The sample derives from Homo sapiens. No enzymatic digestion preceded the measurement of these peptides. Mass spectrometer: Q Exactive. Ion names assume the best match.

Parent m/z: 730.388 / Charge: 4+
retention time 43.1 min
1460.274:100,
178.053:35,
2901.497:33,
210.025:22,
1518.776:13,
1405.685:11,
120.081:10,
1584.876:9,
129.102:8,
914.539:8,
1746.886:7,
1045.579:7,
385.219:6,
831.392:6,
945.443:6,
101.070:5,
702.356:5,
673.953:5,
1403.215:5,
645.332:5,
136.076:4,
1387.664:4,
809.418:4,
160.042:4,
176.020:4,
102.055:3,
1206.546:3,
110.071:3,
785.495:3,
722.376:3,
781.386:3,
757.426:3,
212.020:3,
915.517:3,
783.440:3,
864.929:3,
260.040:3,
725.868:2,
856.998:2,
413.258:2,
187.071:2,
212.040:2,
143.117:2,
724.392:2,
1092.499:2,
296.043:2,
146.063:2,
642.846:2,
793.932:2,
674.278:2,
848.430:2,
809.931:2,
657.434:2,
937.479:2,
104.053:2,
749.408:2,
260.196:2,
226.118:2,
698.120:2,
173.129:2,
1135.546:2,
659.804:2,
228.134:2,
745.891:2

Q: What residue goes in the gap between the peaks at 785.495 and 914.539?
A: That is a gap of 129.044, so it matches glutamate (E) (residue mass 129.043).

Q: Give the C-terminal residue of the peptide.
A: Leucine or isoleucine, symbol L/I.

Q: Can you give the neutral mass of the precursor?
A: The calculation (m/z − 1.00728) × 4 returns 2917.523 Da.

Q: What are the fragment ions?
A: 260.20 = y2+, 657.43 = y5+, 785.50 = y6+, 914.54 = y7+, 1045.58 = y8+, 757.43 = y12++, 1584.88 = y13+, 857.00 = y14++, 385.22 = b3+, 645.33 = b5+, 702.36 = b6+, 831.39 = b7+, 945.44 = b8+, 1092.50 = b9+, 1206.55 = b10+, 1405.69 = b12+, 1518.78 = b13+, 809.42 = b14++, 937.48 = b16++, 642.85 = y10-NH3++, 120.08 = b2-NH3++, 1387.66 = b12-H2O+, 864.93 = b15-NH3++, 413.26 = internal-RQK, 101.07 = imm(Q), 102.06 = imm(E), 104.05 = imm(M), 136.08 = imm(Y)

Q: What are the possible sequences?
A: RVEPYGENFNKALVQQMEQLRQKL (0.99)

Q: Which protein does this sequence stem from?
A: Apolipoprotein A-IV (APOA4, P06727), residues 306 to 329.

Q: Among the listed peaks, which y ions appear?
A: y2, y5, y6, y7, y8, y12, y13 and y14.

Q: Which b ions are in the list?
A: b3, b5, b6, b7, b8, b9, b10, b12, b13, b14 and b16.